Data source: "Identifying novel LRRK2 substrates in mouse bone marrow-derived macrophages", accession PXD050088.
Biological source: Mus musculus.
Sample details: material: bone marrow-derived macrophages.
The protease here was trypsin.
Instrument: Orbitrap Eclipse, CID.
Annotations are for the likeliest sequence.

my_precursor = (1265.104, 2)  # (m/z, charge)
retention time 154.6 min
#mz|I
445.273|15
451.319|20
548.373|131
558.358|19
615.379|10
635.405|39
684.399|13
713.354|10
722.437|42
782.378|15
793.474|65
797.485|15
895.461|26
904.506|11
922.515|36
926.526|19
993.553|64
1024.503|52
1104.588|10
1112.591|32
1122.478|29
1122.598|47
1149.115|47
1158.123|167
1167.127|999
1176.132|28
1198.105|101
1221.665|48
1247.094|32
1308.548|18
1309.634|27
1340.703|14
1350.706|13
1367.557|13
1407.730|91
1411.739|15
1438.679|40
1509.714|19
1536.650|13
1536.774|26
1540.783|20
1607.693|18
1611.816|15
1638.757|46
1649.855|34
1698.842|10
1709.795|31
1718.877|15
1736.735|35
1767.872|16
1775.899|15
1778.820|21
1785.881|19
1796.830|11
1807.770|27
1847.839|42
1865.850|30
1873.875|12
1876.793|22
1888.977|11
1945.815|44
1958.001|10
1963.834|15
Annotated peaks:
451.319 → y1
548.373 → y2
635.405 → y3
722.437 → y4
793.474 → y5
922.515 → y6
993.553 → y7
1122.598 → y8
1221.665 → y9
1350.706 → y10
1407.730 → y11
1536.774 → y12
1649.855 → y13
1873.875 → y15
713.354 → b4
1122.478 → b7
1308.548 → b9
1536.650 → b11
1607.693 → b12
1736.735 → b13
1807.770 → b14
904.506 → y6-H2O
1104.588 → y8-H2O
1718.877 → y14-H3PO4
1775.899 → y15-H3PO4
1888.977 → y16-H3PO4
445.273 → b2-H3PO4
558.358 → b3-H3PO4
615.379 → b4-H3PO4
782.378 → b5-H3PO4
895.461 → b6-H3PO4
1024.503 → b7-H3PO4
1309.634 → b10-H3PO4
1438.679 → b11-H3PO4
1509.714 → b12-H3PO4
1638.757 → b13-H3PO4
1709.795 → b14-H3PO4
1796.830 → b15-H3PO4
1876.793 → b15-H2O
1963.834 → b16-H2O
First choice: [+304.2071]-AS[+79.9663]LGS[+79.9663]LEGEVEAEASSPK[+304.2071] (firm, 99%)
PTMs: a TMTpro tag on the N-terminus, phosphorylation on S2, phosphorylation on S5 and a TMTpro tag on K18
Elemental formula: C89[13C]14H173N21[15N]4O43P2
Intensity explained: 42%
Cleavages seen: 15 of 17
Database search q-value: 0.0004
Protein match: AHNAK nucleoprotein (Ahnak, E9Q616)
Protein positions: 5521-5538
Precursor neutral mass: 2528.193 Da